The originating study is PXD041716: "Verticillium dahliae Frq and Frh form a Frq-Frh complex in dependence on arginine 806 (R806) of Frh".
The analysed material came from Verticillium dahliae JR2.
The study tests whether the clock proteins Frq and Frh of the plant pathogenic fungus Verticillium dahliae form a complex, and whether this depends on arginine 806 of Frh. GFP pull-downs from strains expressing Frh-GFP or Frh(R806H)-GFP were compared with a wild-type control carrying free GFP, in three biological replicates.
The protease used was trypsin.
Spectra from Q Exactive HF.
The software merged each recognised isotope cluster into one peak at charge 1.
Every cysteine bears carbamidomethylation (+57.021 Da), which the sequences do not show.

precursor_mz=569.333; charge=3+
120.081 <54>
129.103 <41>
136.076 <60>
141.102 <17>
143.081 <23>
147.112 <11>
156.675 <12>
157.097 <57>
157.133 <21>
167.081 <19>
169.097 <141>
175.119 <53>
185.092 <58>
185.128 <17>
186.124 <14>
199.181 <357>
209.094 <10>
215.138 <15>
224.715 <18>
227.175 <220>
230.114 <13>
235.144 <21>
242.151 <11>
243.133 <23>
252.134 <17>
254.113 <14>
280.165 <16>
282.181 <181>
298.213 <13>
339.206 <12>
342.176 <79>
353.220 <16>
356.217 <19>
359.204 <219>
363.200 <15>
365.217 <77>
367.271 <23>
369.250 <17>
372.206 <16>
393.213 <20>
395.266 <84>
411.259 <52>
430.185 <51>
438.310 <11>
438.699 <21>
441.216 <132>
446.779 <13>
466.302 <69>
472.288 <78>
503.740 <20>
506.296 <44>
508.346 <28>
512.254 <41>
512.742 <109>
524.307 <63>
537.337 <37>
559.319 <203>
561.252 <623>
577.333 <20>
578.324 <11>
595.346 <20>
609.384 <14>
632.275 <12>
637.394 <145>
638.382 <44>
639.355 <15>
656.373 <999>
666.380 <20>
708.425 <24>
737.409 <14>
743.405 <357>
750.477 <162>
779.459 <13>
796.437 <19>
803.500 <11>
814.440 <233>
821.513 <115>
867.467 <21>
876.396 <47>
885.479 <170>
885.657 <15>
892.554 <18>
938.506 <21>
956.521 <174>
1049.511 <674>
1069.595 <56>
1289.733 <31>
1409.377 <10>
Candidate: LLEPALLAAASPSLPSR, 99%
Matched intensity: 65%
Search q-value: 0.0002
Neutral mass: 1704.977 Da
Residues whose order the peaks leave open: P4-A5, P15-S16
Labelled peaks: 141.10: internal PA-28, 143.08: internal AA, 157.10: internal SP-28, 157.13: internal AL-28, 167.08: internal SP-18, 169.10: internal PA, 175.12: y1, 185.09: internal SP, 185.13: internal AL, 199.18: a2, 215.14: internal LE-28, 227.18: b2, 230.11: internal AAS, 243.13: internal LE, 280.17: y5(2+), 282.18: internal PAL, 298.21: internal ALL, 342.18: y3-17, 356.22: b3, 359.20: y3, 363.20: y7-18(2+), 369.25: internal ALLA, 372.21: y7(2+), 395.27: internal PALL, 466.30: internal PALLA, 472.29: y4, 506.30: b5-18, 524.31: b5, 537.34: internal PALLAA, 559.32: y5, 637.39: b6, 656.37: y6, 743.41: y7, 750.48: b7, 796.44: y8-18, 803.50: b8-18, 814.44: y8, 821.51: b8, 867.47: y9-18, 885.48: y9, 892.55: b9, 938.51: y10-18, 956.52: y10, 1069.60: y11